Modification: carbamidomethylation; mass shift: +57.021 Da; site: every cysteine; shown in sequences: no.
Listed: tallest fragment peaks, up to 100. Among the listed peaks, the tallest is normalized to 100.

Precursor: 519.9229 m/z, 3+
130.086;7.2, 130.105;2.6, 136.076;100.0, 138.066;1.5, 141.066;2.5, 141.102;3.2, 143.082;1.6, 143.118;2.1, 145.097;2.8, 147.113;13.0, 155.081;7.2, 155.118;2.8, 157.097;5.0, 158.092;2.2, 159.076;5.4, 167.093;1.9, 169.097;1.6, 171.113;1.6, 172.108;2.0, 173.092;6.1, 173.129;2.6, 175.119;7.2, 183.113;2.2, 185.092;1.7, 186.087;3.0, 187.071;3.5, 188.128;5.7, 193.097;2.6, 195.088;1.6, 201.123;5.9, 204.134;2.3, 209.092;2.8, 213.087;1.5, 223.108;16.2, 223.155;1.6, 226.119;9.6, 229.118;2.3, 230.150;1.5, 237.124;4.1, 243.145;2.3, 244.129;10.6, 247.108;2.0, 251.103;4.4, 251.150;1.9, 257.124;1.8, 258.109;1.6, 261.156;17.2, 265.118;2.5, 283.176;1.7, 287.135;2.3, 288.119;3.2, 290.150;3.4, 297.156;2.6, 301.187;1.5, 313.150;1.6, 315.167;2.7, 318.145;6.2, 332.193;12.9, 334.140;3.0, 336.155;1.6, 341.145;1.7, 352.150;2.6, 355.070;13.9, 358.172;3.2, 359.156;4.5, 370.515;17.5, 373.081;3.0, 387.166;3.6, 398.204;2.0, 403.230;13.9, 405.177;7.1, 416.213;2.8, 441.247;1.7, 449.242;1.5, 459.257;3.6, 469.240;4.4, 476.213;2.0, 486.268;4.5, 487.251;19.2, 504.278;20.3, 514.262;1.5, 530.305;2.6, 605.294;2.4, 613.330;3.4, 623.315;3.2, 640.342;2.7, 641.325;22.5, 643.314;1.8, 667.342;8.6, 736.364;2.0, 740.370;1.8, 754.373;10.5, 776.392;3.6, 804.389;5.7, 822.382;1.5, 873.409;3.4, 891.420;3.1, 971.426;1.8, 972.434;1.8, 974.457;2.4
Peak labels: y1 +K 147.113, y2 +N 261.156, y3 +A 332.193, y4 +A 403.230, y5 +T 504.278, y6 +Y 667.342, y7 +S 754.373, y9 +GY 974.457, b2 +KT 230.150, b4 +GQ[Deamidated] 416.213, b5 +A 487.251, b5++ 244.129, b7 +PG 641.325, b8 +Y 804.389, b9 +S 891.420, y1-NH3 130.086, y2-H2O 243.145, y3-NH3 315.167, y5-H2O 486.268, y7-H2O 736.364, b4-H2O 398.204, b5-H2O 469.240, b7-H2O 623.315, b9-H2O 873.409, a5 459.257, a7 613.330, a8 776.392, TG-H2O internal 141.066, AP-CO internal 141.102, AA internal 143.082, TA-CO internal 145.097, PG internal 155.081, AN-CO internal 158.092, TG internal 159.076, AP internal 169.097, TA internal 173.092, AN internal 186.087, GQ[Deamidated] internal 187.071, YS-CO internal 223.108, APG internal 226.119, YT-CO internal 237.124, YT-H2O internal 247.108, YS internal 251.103, AAN internal 257.124, GQ[Deamidated]A internal 258.109, YT internal 265.118, TGQ[Deamidated] internal 288.119, PGY internal 318.145, SYT-H2O internal 334.140, YTA internal 336.155, SYT internal 352.150, TAAN internal 358.172, TGQ[Deamidated]A internal 359.156, PGYS internal 405.177, Imm-Y 136.076
Possible sequences:
#1 KTGQ[Deamidated]APGYSYTAANK: 99%
Molecular formula: C68H104N18O24; Monoisotopic mass: 1556.7471 Da; Precursor mass error: -0.1 ppm

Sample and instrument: The sample was prepared from Homo sapiens. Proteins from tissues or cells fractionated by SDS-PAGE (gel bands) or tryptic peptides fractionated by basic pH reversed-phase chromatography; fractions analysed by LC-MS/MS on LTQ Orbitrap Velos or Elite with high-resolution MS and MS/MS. Sample details: clinical group: histologically normal; time: fetal; material: heart; extract: SDS-PAGE gel protein fractionation; method: gel fractionation, LTQ Orbitrap Velos; fraction: 24. Peptides were produced with trypsin as the protease. How were the ions fragmented? By HCD.